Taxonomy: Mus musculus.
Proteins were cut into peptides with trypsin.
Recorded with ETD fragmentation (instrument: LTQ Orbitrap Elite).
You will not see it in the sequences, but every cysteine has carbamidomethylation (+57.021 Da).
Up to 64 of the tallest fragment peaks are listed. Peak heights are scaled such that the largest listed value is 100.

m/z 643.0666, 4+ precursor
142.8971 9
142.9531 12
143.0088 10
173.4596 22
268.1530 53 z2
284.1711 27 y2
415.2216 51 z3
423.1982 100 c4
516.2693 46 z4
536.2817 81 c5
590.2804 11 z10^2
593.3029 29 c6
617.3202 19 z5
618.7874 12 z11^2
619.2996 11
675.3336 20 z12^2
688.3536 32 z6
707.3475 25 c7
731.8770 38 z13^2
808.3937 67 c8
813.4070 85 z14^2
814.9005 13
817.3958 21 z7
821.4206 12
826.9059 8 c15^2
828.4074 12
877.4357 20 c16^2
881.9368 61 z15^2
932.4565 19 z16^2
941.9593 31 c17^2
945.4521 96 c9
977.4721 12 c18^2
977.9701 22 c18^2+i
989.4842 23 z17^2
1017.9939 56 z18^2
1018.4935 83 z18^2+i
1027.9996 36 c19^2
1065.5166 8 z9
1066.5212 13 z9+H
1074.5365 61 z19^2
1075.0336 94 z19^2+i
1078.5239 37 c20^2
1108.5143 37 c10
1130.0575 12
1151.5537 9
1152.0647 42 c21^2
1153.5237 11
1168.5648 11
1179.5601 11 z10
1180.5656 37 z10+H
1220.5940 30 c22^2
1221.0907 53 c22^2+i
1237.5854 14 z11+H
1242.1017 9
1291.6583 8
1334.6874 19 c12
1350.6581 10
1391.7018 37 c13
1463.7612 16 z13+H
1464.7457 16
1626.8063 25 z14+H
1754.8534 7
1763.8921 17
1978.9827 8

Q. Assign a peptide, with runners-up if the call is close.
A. AYGNLGNTHYLLGNFTEATTFHK, probability 0.99

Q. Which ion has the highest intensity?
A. You are looking at c4 at m/z 423.1982, which corresponds to the first 4 residues (AYGN), charge 1+.

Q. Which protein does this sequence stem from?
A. G-protein-signaling modulator 1 (Gpsm1, Q6IR34), residues 208 to 230.

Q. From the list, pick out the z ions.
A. z2, z3, z4, z5, z6, z7, z9, z10, z11, z12, z13, z14, z15, z16, z17, z18 and z19.

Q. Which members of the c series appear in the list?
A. c4, c5, c6, c7, c8, c9, c10, c12, c13, c15, c16, c17, c18, c19, c20, c21 and c22.